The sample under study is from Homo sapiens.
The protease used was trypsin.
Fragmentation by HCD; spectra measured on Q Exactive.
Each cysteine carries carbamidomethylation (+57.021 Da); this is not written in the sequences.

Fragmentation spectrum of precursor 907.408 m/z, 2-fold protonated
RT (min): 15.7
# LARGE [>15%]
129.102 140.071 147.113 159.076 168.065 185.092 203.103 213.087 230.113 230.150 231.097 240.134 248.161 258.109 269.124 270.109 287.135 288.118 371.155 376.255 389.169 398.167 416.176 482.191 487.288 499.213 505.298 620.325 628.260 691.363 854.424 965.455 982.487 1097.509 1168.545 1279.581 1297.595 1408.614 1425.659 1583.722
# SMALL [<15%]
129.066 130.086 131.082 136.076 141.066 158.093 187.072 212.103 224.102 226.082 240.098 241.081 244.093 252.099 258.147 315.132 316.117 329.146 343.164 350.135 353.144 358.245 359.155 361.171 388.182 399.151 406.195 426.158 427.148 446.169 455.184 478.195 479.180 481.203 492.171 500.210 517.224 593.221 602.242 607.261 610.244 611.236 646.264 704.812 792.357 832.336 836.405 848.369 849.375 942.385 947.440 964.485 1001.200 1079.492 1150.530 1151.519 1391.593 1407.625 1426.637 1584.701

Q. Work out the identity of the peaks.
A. 203.103 [a2+], 231.097 [b2+], 1168.545 [y10+], 129.102 [y1-H2O+], 505.298 [y4+], 1097.509 [y9+], 1297.595 [y11+], 691.363 [y6+], 248.161 [y2+], 854.424 [y7+], 620.325 [y5+], 965.455 [y8-NH3+], 982.487 [y8+], 288.118 [b3+], 269.124 [internal GTQ-H2O], 230.113 [internal TQ], 376.255 [y3+], 371.155 [b4-H2O+], 487.288 [y4-H2O+], 159.076 [internal GT], 258.109 [internal QE], 1408.614 [y12-NH3+], 230.150 [y2-H2O+], 389.169 [b4+], 270.109 [b3-H2O+], 416.176 [internal EGTQ], 499.213 [b5-H2O+], 287.135 [internal GTQ], 213.087 [b2-H2O+], 1279.581 [y11-H2O+], 1583.722 [y14+], 147.113 [y1+], 628.260 [b6-H2O+], 240.134 [internal EK-H2O], 1425.659 [y12+], 141.066 [internal GT-H2O], 329.146 [internal QEA], 187.072 [internal EG], 1151.519 [y10-NH3+], 315.132 [internal ADQ], 131.082 [internal GT-CO], 964.485 [y8-H2O+], 244.093 [internal DQ], 358.245 [y3-H2O+], 792.357 [y14++], 212.103 [internal TQ-H2O], 136.076 [immonium Y], 1079.492 [y9-H2O+], 130.086 [y1-NH3+], 517.224 [b5+], 1407.625 [y12-H2O+], 1150.530 [y10-H2O+], 646.264 [b6+], 359.155 [internal TQE], 479.180 [internal YADE], 361.171 [a4+], 316.117 [internal EAD], 836.405 [y7-H2O+], 478.195 [internal ADQY], 350.135 [internal YAD], 832.336 [b8+], 258.147 [internal EK], 942.385 [b9-H2O+], 704.812 [y12-NH3++], 848.369 [y15-NH3++], 240.098 [internal QE-H2O]

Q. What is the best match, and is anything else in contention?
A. TEGTQEADQYADEKTK (firm)

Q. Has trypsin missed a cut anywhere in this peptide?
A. 1, on the C-terminal side of K14.